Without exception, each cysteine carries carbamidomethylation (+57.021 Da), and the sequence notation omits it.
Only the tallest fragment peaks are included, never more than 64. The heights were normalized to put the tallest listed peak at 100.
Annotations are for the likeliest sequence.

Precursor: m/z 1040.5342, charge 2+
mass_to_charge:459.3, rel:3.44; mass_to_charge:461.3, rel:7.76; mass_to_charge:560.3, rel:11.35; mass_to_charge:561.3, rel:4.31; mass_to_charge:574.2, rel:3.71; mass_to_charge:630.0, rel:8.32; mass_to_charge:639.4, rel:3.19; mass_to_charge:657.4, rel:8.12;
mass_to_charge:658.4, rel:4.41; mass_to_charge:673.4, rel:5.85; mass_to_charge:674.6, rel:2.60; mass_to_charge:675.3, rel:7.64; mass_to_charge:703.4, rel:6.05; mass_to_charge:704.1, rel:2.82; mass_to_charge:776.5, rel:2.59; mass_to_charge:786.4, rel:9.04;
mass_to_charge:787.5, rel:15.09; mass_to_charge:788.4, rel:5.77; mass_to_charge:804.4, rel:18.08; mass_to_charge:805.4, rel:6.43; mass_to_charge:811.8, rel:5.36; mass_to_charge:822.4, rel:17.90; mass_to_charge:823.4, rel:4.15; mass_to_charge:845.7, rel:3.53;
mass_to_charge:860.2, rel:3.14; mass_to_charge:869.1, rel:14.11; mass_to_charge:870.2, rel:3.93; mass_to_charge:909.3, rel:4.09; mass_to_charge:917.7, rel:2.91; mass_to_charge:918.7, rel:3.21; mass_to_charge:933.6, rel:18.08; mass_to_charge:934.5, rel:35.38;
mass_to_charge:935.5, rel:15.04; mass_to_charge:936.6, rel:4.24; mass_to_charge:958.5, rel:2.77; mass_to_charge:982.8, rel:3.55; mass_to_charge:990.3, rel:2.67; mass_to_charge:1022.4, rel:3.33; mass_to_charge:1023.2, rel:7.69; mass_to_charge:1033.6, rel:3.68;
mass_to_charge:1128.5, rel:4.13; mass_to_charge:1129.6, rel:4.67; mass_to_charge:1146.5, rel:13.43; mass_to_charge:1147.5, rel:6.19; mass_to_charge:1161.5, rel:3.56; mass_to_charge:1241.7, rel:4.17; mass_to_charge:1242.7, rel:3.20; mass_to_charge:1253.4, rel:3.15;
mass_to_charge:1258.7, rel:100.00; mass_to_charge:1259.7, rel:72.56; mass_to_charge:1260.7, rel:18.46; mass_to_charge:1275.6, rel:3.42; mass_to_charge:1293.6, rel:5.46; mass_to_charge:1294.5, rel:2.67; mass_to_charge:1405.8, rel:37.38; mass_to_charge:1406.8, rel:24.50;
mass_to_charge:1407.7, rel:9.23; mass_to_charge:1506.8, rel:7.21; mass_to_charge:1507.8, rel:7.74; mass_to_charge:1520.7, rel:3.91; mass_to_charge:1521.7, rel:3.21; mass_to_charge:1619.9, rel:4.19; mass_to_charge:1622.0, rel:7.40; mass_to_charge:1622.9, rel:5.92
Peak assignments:
461.3,y4
560.3,y5
673.4,y6
787.5,y7
934.5,y8
1033.6,y9
1258.7,y11
630.0,y11(2+)
1405.8,y12
703.4,y12(2+)
1506.8,y13
1622.0,y14
869.1,y15(2+)
933.6,y16(2+)
459.3,b4
574.2,b5
675.3,b6
822.4,b7
1146.5,b10
1293.6,b11
1520.7,b13
1619.9,b14
1241.7,y11-NH3
657.4,b6-H2O
804.4,b7-H2O
1128.5,b10-H2O
1129.6,b10-NH3
1275.6,b11-H2O
561.3,y5 13C
788.4,y7 13C
823.4,b7 13C
935.5,y8 13C
1147.5,b10 13C
1242.7,y11-NH3 13C
1259.7,y11 13C
1294.5,b11 13C
1406.8,y12 13C
1507.8,y13 13C
1521.7,b13 13C
1622.9,y14 13C
Assignment: TLEDN(+0.98)TFPQVFNIVNTVK, very strong
Modified residues: deamidation on N5
Formula: C94H146N22O31
Precursor mass error: +0.7 ppm
Observed mass: 2079.054 Da
Residues whose order the peaks leave open: T1-L2, P8-Q9, N15-K18

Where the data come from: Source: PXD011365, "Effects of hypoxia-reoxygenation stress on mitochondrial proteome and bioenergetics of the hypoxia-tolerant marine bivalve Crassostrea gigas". Sample: Magallana gigas. Recorded for this sample: material: gill mitochondria; extract: phosphoprotein-enriched mitochondrial proteins. enzyme=trypsin. Fragment tolerance: 0.5 m/z.